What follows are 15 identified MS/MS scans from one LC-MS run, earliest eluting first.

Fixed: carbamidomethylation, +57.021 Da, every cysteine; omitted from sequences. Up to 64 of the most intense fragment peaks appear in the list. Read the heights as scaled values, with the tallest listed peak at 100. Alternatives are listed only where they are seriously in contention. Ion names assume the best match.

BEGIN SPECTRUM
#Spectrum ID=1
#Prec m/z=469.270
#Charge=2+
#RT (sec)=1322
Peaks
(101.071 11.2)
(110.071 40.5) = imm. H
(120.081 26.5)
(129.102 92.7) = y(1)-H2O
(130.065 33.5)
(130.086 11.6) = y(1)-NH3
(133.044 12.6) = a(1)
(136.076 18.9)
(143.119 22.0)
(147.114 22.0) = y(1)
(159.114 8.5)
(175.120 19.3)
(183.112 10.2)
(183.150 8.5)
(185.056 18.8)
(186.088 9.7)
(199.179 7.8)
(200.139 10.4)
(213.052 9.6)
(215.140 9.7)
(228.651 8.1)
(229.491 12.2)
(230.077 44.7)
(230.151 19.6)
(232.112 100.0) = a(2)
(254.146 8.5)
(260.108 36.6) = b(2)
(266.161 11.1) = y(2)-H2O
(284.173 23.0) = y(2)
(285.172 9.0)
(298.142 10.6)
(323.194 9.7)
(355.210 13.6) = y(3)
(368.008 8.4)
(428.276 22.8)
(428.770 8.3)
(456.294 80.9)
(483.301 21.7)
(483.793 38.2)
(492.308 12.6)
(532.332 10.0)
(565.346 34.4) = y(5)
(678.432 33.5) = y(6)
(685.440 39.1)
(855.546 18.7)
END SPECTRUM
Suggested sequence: CVLPLAHK (confidence 0.99)
Modifications: only the fixed ones | Calculated mass: 936.5215 Da | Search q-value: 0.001 | Neutral mass: 936.525 Da

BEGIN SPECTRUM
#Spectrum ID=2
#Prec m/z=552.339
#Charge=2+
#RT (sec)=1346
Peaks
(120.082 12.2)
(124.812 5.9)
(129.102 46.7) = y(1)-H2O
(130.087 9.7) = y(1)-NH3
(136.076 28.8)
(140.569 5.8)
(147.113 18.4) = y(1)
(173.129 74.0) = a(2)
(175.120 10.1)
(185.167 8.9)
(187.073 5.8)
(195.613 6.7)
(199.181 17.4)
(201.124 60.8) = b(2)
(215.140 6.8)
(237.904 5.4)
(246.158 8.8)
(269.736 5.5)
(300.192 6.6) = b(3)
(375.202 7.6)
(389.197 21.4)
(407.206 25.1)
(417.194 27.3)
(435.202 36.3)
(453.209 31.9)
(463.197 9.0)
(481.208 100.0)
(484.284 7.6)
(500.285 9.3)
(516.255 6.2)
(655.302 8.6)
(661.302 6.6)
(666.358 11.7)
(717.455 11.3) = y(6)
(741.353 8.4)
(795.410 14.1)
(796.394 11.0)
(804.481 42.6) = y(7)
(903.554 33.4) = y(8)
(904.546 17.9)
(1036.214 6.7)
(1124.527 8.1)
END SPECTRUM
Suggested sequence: SLVSSEIIKK (confidence 0.90)
Modifications: none | Calculated mass: 1102.6598 Da | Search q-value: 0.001 | Neutral mass: 1102.663 Da

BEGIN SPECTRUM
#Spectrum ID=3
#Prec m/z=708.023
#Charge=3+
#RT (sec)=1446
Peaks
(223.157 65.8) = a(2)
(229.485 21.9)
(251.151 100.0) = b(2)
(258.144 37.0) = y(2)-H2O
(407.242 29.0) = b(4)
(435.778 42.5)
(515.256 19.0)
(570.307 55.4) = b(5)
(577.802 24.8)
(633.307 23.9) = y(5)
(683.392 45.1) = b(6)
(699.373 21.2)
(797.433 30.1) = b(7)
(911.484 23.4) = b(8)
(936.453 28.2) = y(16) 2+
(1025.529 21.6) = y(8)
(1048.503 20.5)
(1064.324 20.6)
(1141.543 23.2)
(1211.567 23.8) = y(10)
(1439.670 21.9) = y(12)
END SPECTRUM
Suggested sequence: HLGVYINNADTYKEEVEK (confidence 0.90)
Modifications: none | Calculated mass: 2121.0378 Da | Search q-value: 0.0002 | Neutral mass: 2121.047 Da

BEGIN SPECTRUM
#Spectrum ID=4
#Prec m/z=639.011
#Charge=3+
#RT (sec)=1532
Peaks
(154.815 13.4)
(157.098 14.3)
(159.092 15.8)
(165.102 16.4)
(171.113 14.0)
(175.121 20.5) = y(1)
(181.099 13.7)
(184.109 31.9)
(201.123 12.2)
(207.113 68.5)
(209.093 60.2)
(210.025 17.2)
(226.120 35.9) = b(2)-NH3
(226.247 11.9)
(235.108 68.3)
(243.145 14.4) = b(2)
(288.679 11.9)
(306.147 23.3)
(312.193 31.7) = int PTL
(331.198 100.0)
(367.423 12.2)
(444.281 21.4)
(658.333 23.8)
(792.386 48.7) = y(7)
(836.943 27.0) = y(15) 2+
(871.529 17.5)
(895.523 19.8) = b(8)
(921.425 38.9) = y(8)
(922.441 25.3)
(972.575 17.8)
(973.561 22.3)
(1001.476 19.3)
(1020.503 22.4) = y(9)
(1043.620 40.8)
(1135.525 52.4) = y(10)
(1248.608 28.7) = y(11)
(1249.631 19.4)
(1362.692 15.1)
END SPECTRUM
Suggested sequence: NKPTLILDVEGTDSKER (confidence 0.90)
Modifications: none | Calculated mass: 1914.0058 Da | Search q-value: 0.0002 | Neutral mass: 1914.011 Da

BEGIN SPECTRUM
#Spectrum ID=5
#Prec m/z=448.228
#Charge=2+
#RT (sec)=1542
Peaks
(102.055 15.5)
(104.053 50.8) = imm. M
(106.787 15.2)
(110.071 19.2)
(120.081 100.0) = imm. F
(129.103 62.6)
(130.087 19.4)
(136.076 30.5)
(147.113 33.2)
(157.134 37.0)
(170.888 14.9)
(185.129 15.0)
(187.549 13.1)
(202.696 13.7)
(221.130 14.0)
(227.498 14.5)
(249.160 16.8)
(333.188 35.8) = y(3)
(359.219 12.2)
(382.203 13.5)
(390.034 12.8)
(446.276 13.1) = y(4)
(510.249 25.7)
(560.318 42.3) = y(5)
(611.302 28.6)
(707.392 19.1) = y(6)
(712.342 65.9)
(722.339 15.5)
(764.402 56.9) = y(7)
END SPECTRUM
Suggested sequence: MGFNIGTR (confidence 0.99)
Modifications: none | Calculated mass: 894.4382 Da | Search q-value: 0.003 | Neutral mass: 894.441 Da

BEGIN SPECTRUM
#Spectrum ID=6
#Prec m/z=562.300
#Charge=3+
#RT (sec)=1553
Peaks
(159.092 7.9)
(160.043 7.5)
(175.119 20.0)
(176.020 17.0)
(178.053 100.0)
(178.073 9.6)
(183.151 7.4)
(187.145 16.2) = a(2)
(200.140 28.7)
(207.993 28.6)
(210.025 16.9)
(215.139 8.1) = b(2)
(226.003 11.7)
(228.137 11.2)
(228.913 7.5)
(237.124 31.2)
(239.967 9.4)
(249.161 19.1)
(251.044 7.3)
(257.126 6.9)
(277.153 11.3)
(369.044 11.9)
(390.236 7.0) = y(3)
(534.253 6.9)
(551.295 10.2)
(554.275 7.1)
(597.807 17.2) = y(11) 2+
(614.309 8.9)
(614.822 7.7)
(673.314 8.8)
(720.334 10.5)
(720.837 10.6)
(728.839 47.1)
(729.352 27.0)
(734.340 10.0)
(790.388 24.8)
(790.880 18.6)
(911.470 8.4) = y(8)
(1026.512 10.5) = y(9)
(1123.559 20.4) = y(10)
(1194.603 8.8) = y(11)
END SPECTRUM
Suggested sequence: LTYIAPDGSYTLKDK (confidence 0.90)
Modifications: none | Calculated mass: 1683.8720 Da | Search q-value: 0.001 | Neutral mass: 1683.878 Da

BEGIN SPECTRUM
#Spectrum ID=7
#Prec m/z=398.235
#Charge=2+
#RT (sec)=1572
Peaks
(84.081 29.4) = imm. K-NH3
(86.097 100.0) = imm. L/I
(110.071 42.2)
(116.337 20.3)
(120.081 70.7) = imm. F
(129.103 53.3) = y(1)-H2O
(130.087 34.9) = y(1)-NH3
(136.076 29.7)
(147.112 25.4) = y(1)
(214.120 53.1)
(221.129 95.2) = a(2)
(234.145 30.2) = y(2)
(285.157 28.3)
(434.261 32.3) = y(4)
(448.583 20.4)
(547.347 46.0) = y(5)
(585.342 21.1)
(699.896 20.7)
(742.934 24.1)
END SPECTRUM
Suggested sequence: TFLSISK (confidence 0.95)
Modifications: none | Calculated mass: 794.4538 Da | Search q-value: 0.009 | Neutral mass: 794.455 Da

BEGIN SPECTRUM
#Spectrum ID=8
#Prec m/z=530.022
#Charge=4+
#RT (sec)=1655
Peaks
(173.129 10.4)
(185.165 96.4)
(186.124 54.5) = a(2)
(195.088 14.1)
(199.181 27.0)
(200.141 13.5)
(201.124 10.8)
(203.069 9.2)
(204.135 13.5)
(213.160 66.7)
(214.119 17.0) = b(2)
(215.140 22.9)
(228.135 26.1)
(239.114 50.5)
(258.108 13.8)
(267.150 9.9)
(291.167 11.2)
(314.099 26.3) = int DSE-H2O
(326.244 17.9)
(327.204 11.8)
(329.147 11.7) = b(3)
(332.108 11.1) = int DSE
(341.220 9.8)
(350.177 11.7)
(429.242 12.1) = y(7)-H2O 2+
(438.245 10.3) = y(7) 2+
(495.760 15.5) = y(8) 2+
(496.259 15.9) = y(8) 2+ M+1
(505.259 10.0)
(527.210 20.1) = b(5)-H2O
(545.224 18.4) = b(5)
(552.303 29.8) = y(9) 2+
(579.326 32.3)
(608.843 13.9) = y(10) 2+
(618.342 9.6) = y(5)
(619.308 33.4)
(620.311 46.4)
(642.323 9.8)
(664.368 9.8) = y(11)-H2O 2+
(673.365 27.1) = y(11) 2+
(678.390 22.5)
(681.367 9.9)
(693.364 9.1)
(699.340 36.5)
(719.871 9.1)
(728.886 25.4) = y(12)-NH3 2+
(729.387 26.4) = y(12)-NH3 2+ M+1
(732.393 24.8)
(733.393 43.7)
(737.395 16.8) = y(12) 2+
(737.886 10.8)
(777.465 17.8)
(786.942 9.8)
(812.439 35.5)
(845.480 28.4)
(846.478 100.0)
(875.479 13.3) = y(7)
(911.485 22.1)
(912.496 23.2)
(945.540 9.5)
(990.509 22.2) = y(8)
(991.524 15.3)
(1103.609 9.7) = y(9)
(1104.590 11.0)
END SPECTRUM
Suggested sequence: NVDSEVQEIIDEKDEKVK (confidence 0.99)
Modifications: none | Calculated mass: 2116.0536 Da | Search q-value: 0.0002 | Neutral mass: 2116.059 Da

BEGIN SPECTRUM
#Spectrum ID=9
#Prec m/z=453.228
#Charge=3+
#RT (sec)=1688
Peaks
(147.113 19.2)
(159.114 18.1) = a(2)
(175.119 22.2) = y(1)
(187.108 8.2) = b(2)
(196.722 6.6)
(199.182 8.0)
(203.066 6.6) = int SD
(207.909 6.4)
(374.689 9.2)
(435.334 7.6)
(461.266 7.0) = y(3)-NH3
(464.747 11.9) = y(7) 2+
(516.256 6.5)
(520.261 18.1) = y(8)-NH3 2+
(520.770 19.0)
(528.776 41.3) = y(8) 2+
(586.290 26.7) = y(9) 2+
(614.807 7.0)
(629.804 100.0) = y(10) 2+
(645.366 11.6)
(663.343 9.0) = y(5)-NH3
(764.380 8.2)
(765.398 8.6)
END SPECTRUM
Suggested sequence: VSDQFTAMFRR (confidence 0.99)
Modifications: none | Calculated mass: 1356.6609 Da | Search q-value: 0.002 | Neutral mass: 1356.662 Da

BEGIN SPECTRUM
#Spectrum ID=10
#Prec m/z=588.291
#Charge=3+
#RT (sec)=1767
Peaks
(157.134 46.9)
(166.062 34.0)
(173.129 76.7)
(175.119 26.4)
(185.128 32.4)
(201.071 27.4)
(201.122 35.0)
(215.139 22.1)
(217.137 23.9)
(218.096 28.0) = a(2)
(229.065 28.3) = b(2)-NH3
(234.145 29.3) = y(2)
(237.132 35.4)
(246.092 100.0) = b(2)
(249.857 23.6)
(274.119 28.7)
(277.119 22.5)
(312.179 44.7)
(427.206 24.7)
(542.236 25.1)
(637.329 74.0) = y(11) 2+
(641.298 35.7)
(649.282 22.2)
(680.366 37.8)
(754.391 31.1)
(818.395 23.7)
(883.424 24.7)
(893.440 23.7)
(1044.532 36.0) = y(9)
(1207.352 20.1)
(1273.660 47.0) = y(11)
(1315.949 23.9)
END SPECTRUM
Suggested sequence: MNMITQGDKYSIFSK (confidence 0.90)
Modifications: none | Calculated mass: 1761.8430 Da | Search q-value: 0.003 | Neutral mass: 1761.851 Da

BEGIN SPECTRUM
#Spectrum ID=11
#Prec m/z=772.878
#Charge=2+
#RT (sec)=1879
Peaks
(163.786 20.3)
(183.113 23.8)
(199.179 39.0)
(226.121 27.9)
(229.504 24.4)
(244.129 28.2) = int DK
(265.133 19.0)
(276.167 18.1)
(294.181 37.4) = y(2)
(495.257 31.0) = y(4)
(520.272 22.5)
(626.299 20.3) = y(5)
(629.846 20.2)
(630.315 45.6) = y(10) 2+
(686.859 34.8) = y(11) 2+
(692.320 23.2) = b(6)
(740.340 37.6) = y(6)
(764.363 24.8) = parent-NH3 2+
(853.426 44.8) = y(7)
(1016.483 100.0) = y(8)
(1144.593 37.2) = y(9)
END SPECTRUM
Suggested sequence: GDLDKYLNMSNFK (confidence 0.99)
Modifications: none | Calculated mass: 1543.7341 Da | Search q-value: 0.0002 | Neutral mass: 1543.741 Da

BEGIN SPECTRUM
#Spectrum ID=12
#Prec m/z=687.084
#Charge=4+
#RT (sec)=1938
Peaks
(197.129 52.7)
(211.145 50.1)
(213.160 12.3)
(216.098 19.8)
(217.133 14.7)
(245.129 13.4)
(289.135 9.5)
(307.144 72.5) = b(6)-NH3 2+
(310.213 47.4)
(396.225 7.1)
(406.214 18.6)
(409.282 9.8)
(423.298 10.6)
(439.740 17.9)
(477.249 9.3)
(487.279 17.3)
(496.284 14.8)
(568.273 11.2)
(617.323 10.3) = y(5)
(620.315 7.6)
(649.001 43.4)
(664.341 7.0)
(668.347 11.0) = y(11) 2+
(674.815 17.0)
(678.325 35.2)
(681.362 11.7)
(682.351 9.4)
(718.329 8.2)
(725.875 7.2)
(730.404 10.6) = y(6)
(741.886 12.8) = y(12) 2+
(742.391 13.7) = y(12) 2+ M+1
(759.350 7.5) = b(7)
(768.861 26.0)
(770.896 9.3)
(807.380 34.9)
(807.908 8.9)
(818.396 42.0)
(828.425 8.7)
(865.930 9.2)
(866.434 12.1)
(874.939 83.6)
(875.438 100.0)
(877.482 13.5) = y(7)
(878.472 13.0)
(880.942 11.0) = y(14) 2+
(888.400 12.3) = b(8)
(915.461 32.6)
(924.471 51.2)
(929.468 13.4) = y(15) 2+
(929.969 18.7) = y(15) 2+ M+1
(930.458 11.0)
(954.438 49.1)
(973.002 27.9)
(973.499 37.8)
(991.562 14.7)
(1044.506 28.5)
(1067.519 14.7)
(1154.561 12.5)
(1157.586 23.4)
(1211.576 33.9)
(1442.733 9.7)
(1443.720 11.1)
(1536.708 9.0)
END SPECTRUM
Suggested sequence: IGKESDEEPFMFSENKFLENQVK (confidence 0.90)
Modifications: none | Calculated mass: 2744.3003 Da | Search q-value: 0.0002 | Neutral mass: 2744.307 Da
Likely co-fragmented peptide: LPVLVTSHGSIFESNAVCK (3+, m/z 686.70): 211.145 -> b(2); 310.213 -> b(3); 406.214 -> y(3); 423.298 -> b(4); 477.249 -> y(4); 678.325 -> y(6); 954.438 -> y(8); 991.562 -> b(10); 1067.519 -> y(9); 1154.561 -> y(10); 1211.576 -> y(11); 1536.708 -> y(14)

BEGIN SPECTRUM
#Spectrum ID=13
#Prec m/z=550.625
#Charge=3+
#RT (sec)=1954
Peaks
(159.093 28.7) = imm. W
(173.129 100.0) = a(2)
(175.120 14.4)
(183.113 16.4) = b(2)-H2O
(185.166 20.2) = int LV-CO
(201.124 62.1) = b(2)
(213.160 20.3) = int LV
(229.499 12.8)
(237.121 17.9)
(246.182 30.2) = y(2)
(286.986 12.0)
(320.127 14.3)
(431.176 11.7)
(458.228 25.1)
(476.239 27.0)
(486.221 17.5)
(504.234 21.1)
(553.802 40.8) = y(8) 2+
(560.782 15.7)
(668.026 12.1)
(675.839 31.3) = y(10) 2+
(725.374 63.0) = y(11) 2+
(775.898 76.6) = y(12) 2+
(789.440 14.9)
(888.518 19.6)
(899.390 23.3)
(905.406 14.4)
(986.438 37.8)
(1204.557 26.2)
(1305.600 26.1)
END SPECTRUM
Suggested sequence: VTVEDERFEWLVK (confidence 0.90)
Modifications: none | Calculated mass: 1648.8461 Da | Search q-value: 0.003 | Neutral mass: 1648.853 Da

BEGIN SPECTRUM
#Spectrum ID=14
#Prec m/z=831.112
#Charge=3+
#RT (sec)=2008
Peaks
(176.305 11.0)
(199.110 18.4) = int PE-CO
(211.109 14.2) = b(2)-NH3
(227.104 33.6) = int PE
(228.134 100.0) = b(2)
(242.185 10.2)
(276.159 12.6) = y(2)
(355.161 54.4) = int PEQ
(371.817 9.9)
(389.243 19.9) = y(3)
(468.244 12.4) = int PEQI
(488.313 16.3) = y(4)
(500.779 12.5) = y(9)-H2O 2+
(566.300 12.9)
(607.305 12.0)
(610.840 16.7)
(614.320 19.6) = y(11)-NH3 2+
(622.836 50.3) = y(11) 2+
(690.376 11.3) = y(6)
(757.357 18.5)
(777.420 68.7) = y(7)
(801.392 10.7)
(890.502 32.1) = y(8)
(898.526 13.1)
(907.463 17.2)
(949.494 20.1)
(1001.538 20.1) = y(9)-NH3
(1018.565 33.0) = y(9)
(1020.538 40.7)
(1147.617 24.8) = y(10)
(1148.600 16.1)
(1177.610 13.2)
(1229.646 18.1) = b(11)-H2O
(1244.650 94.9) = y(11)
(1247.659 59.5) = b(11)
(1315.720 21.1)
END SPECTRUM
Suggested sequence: VQIKDKDTTFAPEQISAMVLEK (confidence 0.90)
Modifications: none | Calculated mass: 2490.3040 Da | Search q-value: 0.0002 | Neutral mass: 2490.314 Da

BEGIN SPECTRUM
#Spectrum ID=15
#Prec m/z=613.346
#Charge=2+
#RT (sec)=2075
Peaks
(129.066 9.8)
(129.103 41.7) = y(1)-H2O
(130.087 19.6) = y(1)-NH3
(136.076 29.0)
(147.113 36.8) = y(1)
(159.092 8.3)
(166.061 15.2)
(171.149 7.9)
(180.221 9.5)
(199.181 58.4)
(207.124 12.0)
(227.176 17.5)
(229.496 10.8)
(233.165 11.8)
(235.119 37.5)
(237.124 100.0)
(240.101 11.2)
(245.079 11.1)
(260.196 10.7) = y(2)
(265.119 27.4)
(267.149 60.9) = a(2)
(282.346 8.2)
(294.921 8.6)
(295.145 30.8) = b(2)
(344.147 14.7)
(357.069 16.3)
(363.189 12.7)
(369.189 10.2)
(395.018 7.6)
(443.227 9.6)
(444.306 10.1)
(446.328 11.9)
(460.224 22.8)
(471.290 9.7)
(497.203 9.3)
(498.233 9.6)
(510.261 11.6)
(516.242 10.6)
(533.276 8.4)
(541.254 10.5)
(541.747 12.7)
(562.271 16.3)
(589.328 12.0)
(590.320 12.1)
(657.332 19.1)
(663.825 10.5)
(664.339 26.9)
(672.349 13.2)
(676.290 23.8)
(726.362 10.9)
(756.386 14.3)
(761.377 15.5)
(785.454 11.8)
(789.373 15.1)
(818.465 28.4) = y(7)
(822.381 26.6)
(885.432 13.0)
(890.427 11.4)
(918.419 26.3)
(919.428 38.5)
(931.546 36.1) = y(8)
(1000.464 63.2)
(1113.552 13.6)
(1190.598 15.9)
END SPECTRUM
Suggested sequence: FFLSDLDKLK (confidence 0.90)
Modifications: none | Calculated mass: 1224.6754 Da | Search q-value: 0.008 | Neutral mass: 1224.677 Da
Likely co-fragmented peptide: LLDEVFFSEK (2+, m/z 613.82): 227.176 -> b(2); 363.189 -> y(3); 510.261 -> y(4); 885.432 -> y(7); 1000.464 -> y(8); 1113.552 -> y(9)

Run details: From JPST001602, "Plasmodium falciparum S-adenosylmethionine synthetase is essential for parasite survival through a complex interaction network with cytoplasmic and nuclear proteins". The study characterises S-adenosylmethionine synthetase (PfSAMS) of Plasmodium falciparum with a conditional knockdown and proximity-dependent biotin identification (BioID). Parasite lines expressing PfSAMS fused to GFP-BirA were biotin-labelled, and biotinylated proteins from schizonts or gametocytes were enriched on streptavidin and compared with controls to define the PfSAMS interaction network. Experimental condition: organism: Plasmodium falciparum; strain: NF54; extract: streptavidin pull-down of biotinylated proteins; method: nanoLC-MS/MS Orbitrap Exploris 480 DDA positive mode. The peptides come from proteins digested with trypsin. The fragments were produced by HCD.